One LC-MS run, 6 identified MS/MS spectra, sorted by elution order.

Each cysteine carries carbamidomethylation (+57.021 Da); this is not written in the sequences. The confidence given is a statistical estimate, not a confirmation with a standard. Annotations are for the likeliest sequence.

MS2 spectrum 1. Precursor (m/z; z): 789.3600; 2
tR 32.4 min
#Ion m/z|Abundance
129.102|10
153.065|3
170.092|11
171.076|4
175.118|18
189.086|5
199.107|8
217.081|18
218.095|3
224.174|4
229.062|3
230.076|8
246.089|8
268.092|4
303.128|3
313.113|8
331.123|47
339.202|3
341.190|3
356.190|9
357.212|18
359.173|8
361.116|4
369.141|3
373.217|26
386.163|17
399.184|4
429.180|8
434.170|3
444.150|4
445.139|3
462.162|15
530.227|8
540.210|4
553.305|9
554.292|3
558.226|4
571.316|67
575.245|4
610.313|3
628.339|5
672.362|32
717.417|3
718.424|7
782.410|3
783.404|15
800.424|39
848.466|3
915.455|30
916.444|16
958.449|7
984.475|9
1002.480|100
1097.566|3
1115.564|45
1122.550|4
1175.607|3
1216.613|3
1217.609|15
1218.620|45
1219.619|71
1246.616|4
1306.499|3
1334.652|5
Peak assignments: 175.118 = y1 | 373.217 = y3 | 571.316 = y5 | 672.362 = y6 | 800.424 = y7 | 915.455 = y8 | 1002.480 = y9 | 1115.564 = y10 | 1246.616 = y11 | 217.081 = b2 | 331.123 = b3 | 462.162 = b4 | 575.245 = b5 | 356.190 = y3-NH3 | 553.305 = y5-H2O | 554.292 = y5-NH3 | 782.410 = y7-H2O | 783.404 = y7-NH3 | 984.475 = y9-H2O | 1097.566 = y10-H2O | 313.113 = b3-H2O | 444.150 = b4-H2O | 445.139 = b4-NH3 | 558.226 = b5-NH3 | 189.086 = a2 | 303.128 = a3 | 434.170 = a4 | 199.107 = int(TP) | 218.095 = int(NM-CO) | 230.076 = int(DN) | 246.089 = int(NM) | 359.173 = int(NML) | 361.116 = int(DNM)
Sequence: TDNMLSDQTPTPTR with an M+1 precursor
Posterior probability: 90%

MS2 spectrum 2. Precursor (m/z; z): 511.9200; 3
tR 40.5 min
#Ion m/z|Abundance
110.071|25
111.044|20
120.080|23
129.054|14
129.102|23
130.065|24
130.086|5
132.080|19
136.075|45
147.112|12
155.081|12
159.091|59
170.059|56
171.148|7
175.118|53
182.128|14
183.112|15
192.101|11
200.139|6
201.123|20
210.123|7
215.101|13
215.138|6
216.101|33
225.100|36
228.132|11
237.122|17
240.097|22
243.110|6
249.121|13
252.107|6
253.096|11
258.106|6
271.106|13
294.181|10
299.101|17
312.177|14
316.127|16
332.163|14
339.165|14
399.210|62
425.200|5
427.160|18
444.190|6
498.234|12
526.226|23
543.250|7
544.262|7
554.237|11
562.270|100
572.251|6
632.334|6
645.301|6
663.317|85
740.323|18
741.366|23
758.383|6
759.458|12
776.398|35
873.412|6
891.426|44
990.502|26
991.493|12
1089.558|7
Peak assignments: 175.118 = y1 | 312.177 = y2 | 399.210 = y3 | 562.270 = y4 | 663.317 = y5 | 332.163 = y5^2+ | 776.398 = y6 | 891.426 = y7 | 990.502 = y8 | 1089.558 = y9 | 316.127 = b2 | 444.190 = b3 | 543.250 = b4 | 544.262 = y4-H2O | 645.301 = y5-H2O | 758.383 = y6-H2O | 873.412 = y7-H2O | 427.160 = b3-NH3 | 526.226 = b4-NH3 | 740.323 = b6-NH3 | 200.139 = int(QV-CO) | 215.101 = int(VD) | 215.138 = int(LT) | 228.132 = int(QV) | 240.097 = int(EQ-H2O) | 258.106 = int(EQ) | 110.071 = immonium H | 136.075 = immonium Y | 159.091 = immonium W
Sequence: WEQVVDLTYSHR with an M+1 precursor
Posterior probability: 90%

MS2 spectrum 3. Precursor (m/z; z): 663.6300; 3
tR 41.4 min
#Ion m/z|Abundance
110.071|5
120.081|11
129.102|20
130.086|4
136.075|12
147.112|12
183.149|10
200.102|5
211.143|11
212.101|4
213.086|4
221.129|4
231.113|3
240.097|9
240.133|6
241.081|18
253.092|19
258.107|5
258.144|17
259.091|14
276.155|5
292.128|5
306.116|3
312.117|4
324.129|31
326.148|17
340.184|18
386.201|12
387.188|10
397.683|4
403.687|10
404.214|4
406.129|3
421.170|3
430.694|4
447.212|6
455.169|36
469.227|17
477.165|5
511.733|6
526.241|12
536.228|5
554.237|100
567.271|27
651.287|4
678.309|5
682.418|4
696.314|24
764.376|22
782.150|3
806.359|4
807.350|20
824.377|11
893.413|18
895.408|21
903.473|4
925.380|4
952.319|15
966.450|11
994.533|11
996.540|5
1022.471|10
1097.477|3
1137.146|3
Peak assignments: 147.112 = y1 | 276.155 = y2 | 404.214 = y3 | 567.271 = y4 | 696.314 = y5 | 824.377 = y6 | 895.408 = y7 | 966.450 = y8 | 253.092 = b2 | 324.129 = b3 | 455.169 = b4 | 554.237 = b5 | 651.287 = b6 | 326.148 = b6^2+ | 764.376 = b7 | 893.413 = b8 | 447.212 = b8^2+ | 511.733 = b9^2+ | 129.102 = y1-H2O | 130.086 = y1-NH3 | 258.144 = y2-H2O | 386.201 = y3-H2O | 387.188 = y3-NH3 | 678.309 = y5-H2O | 806.359 = y6-H2O | 807.350 = y6-NH3 | 403.687 = y6-H2O^2+ | 306.116 = b3-H2O | 536.228 = b5-H2O | 526.241 = a5 | 183.149 = int(PL-CO) | 200.102 = int(AQ) | 211.143 = int(PL) | 240.097 = int(QE-H2O) | 241.081 = int(EE-H2O) | 258.107 = int(QE) | 259.091 = int(EE) | 292.128 = int(YQ) | 340.184 = int(PLE) | 421.170 = int(QEY) | 469.227 = int(PLEE) | 110.071 = immonium H | 136.075 = immonium Y
Sequence: DHAMVPLEEAAQEYQEK with an M+1 precursor
Posterior probability: 90%

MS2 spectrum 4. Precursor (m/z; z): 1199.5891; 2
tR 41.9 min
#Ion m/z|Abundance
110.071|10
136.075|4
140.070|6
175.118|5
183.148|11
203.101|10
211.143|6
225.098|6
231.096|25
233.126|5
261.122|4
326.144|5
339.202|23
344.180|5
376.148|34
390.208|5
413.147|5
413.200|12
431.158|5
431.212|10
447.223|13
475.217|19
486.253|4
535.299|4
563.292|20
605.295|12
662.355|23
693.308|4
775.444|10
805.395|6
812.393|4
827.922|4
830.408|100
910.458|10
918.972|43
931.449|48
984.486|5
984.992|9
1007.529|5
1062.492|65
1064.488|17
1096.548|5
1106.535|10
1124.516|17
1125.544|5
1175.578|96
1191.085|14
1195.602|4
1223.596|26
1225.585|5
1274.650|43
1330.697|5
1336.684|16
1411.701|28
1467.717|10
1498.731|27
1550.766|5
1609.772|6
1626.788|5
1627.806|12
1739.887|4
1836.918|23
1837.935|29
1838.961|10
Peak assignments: 175.118 = y1 | 390.208 = y4 | 605.295 = y6 | 830.408 = y8 | 931.449 = y9 | 1062.492 = y10 | 1175.578 = y11 | 1274.650 = y12 | 1411.701 = y13 | 1498.731 = y14 | 1626.788 = y15 | 1739.887 = y16 | 1836.918 = y17 | 918.972 = y17^2+ | 984.486 = y18^2+ | 231.096 = b2 | 344.180 = b3 | 431.212 = b4 | 1124.516 = b10 | 1223.596 = b11 | 1336.684 = b12 | 1467.717 = b13 | 812.393 = y8-H2O | 1609.772 = y15-NH3 | 805.395 = y15-NH3^2+ | 910.458 = y17-NH3^2+ | 413.200 = b4-H2O | 1106.535 = b10-H2O | 1550.766 = b14-H2O | 203.101 = a2 | 1195.602 = a11 | 1191.085 = precursor-NH3^2+ | 183.148 = int(PI-CO) | 211.143 = int(PI) | 225.098 = int(SH) | 339.202 = int(PIQ) | 563.292 = int(PIQSH) | 662.355 = int(PIQSHV) | 110.071 = immonium H | 984.992 = y18^2+ M+1 | 1837.935 = y17 M+1
Sequence: TELSMPIQSHVIMTPQSQSAGR
Posterior probability: 99%

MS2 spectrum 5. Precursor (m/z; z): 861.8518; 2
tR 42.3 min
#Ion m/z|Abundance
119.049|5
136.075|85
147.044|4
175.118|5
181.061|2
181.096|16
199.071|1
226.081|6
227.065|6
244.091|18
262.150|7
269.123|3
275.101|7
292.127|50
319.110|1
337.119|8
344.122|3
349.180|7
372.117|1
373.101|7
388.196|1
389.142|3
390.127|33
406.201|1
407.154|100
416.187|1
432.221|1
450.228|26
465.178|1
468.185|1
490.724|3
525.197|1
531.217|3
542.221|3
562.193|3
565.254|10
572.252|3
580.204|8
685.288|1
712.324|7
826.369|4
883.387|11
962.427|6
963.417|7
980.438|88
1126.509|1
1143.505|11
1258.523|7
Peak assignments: 175.118 = y1 | 262.150 = y2 | 349.180 = y3 | 450.228 = y4 | 565.254 = y5 | 712.324 = y6 | 826.369 = y7 | 883.387 = y8 | 980.438 = y9 | 490.724 = y9^2+ | 1143.505 = y10 | 572.252 = y10^2+ | 1258.523 = y11 | 337.119 = b2 | 465.178 = b3 | 580.204 = b4 | 432.221 = y4-H2O | 962.427 = y9-H2O | 963.417 = y9-NH3 | 685.288 = y12-NH3^2+ | 319.110 = b2-H2O | 562.193 = b4-H2O | 244.091 = int(QD) | 269.123 = int(PGN) | 292.127 = int(YQ) | 407.154 = int(YQD) | 416.187 = int(PGNF) | 531.217 = int(PGNFD) | 136.075 = immonium Y
Sequence: (+42.01)-MYQDYPGNFDTSSR
Posterior probability: 99%

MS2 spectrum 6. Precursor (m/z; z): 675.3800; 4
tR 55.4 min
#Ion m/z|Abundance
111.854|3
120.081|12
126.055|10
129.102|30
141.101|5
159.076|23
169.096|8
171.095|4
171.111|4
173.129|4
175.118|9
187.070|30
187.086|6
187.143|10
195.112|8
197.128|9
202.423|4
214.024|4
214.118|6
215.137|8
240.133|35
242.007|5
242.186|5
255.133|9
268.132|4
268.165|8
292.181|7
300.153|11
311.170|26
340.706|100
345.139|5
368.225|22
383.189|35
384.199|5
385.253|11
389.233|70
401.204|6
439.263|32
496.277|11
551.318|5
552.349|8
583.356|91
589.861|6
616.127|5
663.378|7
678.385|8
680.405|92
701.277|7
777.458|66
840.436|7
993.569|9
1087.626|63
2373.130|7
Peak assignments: 175.118 = y1 | 385.253 = y3 | 583.356 = y5 | 292.181 = y5^2+ | 680.405 = y6 | 340.706 = y6^2+ | 777.458 = y7 | 389.233 = y7^2+ | 1087.626 = y11 | 187.070 = b2 | 300.153 = b3 | 401.204 = b4 | 368.225 = y3-NH3 | 663.378 = y6-NH3 | 383.189 = b4-H2O | 496.277 = b5-H2O | 159.076 = a2 | 141.101 = int(PA-CO) | 169.096 = int(PA) | 171.111 = int(VA) | 187.143 = int(LT-CO) | 195.112 = int(PP) | 197.128 = int(LT-H2O) | 214.118 = int(AAA) | 215.137 = int(LT) | 240.133 = int(PAA) | 242.186 = int(LK) | 311.170 = int(PAAA) | 345.139 = int(SEQ)
Sequence: DALTLSLSEQVAAALKPAAAPPPTPLR
Posterior probability: 90%

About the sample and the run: The biological source of the sample is Homo sapiens. Digestion enzyme: trypsin. Frag. method: HCD.